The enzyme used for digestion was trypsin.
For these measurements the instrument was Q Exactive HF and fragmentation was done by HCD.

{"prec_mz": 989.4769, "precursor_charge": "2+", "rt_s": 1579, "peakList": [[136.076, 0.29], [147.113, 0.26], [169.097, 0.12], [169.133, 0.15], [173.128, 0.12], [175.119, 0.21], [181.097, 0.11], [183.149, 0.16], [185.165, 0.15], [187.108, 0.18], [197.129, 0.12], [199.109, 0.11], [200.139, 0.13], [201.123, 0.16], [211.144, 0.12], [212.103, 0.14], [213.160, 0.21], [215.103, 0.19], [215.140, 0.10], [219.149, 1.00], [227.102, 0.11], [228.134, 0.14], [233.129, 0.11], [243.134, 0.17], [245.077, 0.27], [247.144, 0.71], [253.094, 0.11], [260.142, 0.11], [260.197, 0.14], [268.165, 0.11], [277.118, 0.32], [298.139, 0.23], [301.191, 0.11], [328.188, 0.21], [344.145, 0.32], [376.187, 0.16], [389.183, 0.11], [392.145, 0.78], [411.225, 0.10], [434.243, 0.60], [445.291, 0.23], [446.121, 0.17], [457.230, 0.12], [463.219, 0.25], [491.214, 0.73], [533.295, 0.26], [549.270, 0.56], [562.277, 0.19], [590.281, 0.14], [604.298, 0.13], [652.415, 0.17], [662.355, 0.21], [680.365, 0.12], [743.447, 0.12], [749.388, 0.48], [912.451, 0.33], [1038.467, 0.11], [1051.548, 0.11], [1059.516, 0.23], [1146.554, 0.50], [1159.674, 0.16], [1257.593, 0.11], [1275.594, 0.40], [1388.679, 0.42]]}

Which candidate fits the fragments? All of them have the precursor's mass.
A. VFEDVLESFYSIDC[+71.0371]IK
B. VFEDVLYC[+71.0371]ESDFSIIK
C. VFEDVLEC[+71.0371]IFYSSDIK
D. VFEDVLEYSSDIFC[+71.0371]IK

Answer: A

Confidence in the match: probable, 90%
What each peak is: immonium Y 136.076; y1+ 147.113; internal SI-CO 173.128; internal VL-CO 185.165; internal DV-CO 187.108; internal SI 201.123; internal VL 213.160; internal DV 215.103; internal LE-CO 215.140; a2+ 219.149; internal LE 243.134; internal ED 245.077; b2+ 247.144; y2+ 260.197; internal FE 277.118; internal DVL 328.188; internal EDV 344.145; b3+ 376.187; internal FED 392.145; y3+ 434.243; internal EDVL 457.230; a4+ 463.219; b4+ 491.214; y4+ 549.270; b5+ 590.281; y5+ 662.355; y6+ 749.388; y7+ 912.451; y8+ 1059.516; y9+ 1146.554; y10-H2O+ 1257.593; y10+ 1275.594; y11+ 1388.679